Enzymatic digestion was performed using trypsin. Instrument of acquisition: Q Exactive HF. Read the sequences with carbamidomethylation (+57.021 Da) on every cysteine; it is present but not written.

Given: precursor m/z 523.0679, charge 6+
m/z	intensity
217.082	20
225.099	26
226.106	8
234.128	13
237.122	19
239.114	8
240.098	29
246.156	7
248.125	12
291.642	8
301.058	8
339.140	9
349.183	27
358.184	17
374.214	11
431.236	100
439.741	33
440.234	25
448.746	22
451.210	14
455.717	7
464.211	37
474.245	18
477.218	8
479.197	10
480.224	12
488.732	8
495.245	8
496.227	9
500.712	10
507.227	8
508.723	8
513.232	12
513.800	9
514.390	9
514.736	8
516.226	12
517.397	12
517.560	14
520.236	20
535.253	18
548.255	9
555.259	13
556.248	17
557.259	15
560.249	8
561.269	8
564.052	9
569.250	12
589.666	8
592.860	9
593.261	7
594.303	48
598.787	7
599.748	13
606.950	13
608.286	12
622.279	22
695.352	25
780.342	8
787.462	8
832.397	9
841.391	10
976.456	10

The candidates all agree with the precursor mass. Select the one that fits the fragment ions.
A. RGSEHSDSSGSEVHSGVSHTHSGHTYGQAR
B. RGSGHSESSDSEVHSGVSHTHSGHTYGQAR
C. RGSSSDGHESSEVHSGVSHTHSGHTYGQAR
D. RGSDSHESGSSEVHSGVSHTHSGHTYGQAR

Option B.

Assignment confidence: 99%
Fragment ions:
431.236: y4
594.303: y5
225.099: HS internal
695.352: y6
520.236: precursor-NH3⁶⁺
217.082: SE internal
358.184: b4
557.259: y10²⁺
451.210: y12³⁺
599.748: b12-H2O²⁺
606.950: y17³⁺
480.224: y13³⁺
248.125: b5²⁺
374.214: y3
841.391: y16²⁺
500.712: b10²⁺
976.456: y9
339.140: GSGH internal
548.255: y10-H2O²⁺
832.397: y7
561.269: y16³⁺
780.342: b8-H2O
495.245: b5
239.114: HT internal
488.732: y9²⁺
291.642: b6²⁺
598.787: y11-H2O²⁺
246.156: y2